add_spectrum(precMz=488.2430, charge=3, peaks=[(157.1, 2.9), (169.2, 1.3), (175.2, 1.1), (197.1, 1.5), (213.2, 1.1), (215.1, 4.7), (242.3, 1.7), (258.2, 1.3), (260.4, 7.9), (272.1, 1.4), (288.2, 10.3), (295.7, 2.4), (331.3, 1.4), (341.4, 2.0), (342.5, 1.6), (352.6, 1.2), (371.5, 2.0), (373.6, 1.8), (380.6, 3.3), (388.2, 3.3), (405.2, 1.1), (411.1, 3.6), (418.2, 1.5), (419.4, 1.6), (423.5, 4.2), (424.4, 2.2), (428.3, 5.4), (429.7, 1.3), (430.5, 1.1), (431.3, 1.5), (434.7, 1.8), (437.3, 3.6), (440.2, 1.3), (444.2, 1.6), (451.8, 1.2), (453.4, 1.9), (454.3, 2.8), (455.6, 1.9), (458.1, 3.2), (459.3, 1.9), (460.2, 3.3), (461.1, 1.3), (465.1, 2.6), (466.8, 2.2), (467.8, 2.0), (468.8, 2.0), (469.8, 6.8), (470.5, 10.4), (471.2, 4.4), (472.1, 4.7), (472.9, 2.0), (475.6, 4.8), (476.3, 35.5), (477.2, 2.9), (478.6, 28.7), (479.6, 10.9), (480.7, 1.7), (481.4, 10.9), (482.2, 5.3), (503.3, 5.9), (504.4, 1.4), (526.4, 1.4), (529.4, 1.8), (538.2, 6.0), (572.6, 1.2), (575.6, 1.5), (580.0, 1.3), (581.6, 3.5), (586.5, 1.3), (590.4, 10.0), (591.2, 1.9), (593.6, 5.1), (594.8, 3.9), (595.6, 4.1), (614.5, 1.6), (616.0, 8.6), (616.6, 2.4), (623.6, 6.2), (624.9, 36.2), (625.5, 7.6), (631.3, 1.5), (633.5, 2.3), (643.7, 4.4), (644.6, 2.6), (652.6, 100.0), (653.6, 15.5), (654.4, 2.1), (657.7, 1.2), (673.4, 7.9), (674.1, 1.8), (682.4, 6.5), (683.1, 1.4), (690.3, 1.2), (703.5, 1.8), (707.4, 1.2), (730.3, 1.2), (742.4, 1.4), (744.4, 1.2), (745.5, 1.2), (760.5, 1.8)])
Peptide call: VDSSNKELSDNVR, 99%
Precursor error: +0.8 ppm
Cleavages seen: 5 of 12
Observed mass: 1461.707 Da
Residues whose order the peaks leave open: S4-L8, S9-D10, N11-R13
Peak identities: y3 = 388.2 | y5 = 590.4 | y10 2+ = 581.6 | y11 2+ = 624.9 | y12 2+ = 682.4 | b2 = 215.1 | b8 2+ = 437.3 | y11-H2O 2+ = 616.0 | y5 isotope = 591.2

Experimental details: Species listed for the study: Bathymodiolus thermophilus and Bathymodiolus azoricus. Sample conditions: material: gill tissue. Digested with trypsin. Fragments were measured at unit resolution, so match them within 0.5 m/z.